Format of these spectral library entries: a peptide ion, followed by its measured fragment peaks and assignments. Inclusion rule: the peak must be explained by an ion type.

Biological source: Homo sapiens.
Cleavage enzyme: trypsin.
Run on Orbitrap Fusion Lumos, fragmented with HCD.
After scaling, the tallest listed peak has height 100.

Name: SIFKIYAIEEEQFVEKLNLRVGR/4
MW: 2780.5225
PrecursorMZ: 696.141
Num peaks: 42
120.081 34 Imm-F
136.075 36 Imm-Y
173.128 76 a2+
175.119 18 y1+
201.124 27 b2+
235.108 10 internal-YA
241.082 16 internal-EE-H2O
243.134 8 internal-IE
259.093 12 internal-EE
276.171 35 internal-FK
348.192 21 b3+
389.255 8 internal-IFK
414.265 11 y7++
476.288 16 b4+
478.313 45 y8++
542.835 57 y9++
571.366 10 b5-H2O+
589.373 28 b5+
592.370 69 y10++
657.390 11 y11-NH3++
665.904 100 y11++
720.928 11 y12-H2O++
721.421 41 y12-NH3++
729.933 58 y12++
752.435 15 b6+
785.452 11 y13-H2O++
785.947 18 y13-NH3++
794.455 46 y13++
823.476 45 b7+
849.969 12 y14-H2O++
850.469 21 y14-NH3++
858.976 43 y14++
914.492 22 y15-H2O++
914.990 28 y15-NH3++
923.498 60 y15++
936.557 21 b8+
980.041 21 y16++
1015.556 28 y17++
1065.603 12 b9+
1067.634 9 y9-NH3+
1097.087 22 y18++
1153.632 10 y19++
How sure: firm